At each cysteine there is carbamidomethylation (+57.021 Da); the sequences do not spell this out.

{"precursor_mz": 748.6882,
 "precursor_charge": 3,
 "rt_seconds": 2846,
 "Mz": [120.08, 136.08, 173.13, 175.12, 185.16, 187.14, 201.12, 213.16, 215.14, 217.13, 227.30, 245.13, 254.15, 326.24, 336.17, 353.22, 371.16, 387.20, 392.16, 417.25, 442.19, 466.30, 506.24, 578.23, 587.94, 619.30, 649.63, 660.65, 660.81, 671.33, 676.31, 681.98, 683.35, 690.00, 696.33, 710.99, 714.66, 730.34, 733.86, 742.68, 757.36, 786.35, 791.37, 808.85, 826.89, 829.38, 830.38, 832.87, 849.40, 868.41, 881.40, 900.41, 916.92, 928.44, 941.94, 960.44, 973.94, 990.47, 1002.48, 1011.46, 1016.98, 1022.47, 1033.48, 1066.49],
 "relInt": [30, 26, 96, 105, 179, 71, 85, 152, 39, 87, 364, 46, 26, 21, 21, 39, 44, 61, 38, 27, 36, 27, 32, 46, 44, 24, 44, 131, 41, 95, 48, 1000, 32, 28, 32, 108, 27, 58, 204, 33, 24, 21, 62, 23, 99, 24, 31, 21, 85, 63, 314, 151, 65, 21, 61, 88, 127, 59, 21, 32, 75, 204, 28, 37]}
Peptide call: LSPFM[Oxidation]ADIRDAPQDFHPDR
Chance of being right: 0.99
Next best: none
Mods: oxidation on M5; Precursor error: -0.1 ppm; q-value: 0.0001
Assignments: 120.08 imm. F | 173.13 a2 | 175.12 y1 | 201.12 b2 | 336.17 y5 2+ | 387.20 y3 | 392.16 int. PFM[Oxidation] | 506.24 y8 2+ | 578.23 int. PFM[Oxidation]AD | 649.63 y16 3+ | 671.33 y5 | 681.98 y17 3+ | 710.99 y18 3+ | 733.86 y12 2+ | 742.68 precursor-H2O 3+ | 786.35 y6 | 791.37 y13 2+ | 826.89 y14 2+ | 868.41 y15-CH4SO 2+ | 900.41 y15 2+ | 941.94 y16-CH4SO 2+ | 973.94 y16 2+ | 990.47 y17-CH4SO 2+ | 1011.46 y8 | 1022.47 y17 2+

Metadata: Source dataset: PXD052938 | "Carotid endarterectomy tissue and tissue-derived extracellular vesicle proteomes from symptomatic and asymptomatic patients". The sample comes from Homo sapiens. Digestion protease: trypsin. Mass spectrometer Orbitrap Exploris 480, fragmentation HCD.